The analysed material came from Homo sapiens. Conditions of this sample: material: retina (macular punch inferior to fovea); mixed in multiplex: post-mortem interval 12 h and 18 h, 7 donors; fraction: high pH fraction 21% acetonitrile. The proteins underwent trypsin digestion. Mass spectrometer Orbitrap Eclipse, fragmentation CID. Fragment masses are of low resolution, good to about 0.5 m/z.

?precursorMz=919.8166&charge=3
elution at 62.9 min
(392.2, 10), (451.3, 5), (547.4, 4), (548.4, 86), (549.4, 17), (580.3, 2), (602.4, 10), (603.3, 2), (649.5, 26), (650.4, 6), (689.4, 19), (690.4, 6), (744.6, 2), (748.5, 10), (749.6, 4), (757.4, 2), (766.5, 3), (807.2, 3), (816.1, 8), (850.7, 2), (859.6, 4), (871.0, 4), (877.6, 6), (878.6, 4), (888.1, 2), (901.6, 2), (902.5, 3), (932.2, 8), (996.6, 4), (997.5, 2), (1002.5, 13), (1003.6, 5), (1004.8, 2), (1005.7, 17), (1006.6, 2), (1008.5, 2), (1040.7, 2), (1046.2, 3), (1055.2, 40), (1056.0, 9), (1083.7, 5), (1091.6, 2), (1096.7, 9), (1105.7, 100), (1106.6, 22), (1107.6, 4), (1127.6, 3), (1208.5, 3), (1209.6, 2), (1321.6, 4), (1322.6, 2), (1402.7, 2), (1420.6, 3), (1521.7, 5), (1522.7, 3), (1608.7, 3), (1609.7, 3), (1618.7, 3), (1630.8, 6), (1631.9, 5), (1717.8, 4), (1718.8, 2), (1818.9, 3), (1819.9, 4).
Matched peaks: 392.2 is b1+, 451.3 is y1+, 548.4 is y2+, 549.4 is y2+ iso1, 602.4 is b3+, 603.3 is b3+ iso1, 649.5 is y3+, 650.4 is y3+ iso1, 689.4 is b4+, 690.4 is b4+ iso1, 748.5 is y4+, 749.6 is y4+ iso1, 757.4 is b12-H2O++, 766.5 is b12++, 816.1 is b13++, 877.6 is y5+, 901.6 is b6+, 996.6 is b16-H2O++, 1002.5 is b7+, 1003.6 is b7+ iso1, 1005.7 is b16++, 1040.7 is y6+, 1046.2 is b17-H2O++, 1055.2 is b17++, 1096.7 is b18-H2O++, 1105.7 is b18++, 1127.6 is y7+, 1402.7 is b11+, 1630.8 is b13+, 1631.9 is b13+ iso1, 1717.8 is b14+, 1718.8 is b14+ iso1
Candidate: [TMTpro]-SPLSPDTPSSEEVSYEVTPK[TMTpro]
Assignment confidence: 0.99
PTMs: a TMTpro tag on the N-terminus and a TMTpro tag on K20
Elemental formula: C109[13C]14H195N23[15N]4O43
Explained intensity: 77%
Measured neutral mass: 2756.428 Da